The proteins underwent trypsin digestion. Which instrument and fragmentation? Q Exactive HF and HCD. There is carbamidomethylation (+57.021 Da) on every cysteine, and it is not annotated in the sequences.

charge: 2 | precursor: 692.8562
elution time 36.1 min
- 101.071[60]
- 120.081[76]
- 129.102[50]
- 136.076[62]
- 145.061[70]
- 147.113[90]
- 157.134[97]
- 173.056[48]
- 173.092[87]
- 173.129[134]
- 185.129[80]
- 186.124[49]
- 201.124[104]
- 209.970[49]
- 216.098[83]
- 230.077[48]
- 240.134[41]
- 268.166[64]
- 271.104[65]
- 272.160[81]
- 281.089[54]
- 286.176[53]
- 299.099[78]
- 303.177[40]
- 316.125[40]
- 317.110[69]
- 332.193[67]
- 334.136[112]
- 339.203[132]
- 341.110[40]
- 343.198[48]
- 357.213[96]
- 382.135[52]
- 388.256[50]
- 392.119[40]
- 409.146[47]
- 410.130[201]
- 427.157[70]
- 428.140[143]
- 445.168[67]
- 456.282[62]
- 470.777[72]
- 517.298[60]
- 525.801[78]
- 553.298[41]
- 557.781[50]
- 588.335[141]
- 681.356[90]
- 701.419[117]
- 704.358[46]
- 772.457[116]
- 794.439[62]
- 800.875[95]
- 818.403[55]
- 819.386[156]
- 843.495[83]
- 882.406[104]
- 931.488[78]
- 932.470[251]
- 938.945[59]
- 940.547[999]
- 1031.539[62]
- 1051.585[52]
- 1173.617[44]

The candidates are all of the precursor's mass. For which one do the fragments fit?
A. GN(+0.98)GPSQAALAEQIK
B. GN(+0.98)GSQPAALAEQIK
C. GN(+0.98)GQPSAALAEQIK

Candidate B.

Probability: 0.98
Assignments:
147.11: y1+
388.26: y3+
517.30: y4+
588.34: y5+
701.42: y6+
772.46: y7+
843.50: y8+
940.55: y9+
470.78: y9++
173.06: b2+
230.08: b3+
317.11: b4+
445.17: b5+
129.10: y1-H2O+
1051.59: y10-NH3+
525.80: y10-H2O++
299.10: b4-H2O+
427.16: b5-H2O+
428.14: b5-NH3+
145.06: a2+
157.13: internal AL-CO
185.13: internal AL
216.10: internal SQ
240.13: internal PAA
553.30: internal PAALAE
101.07: immonium Q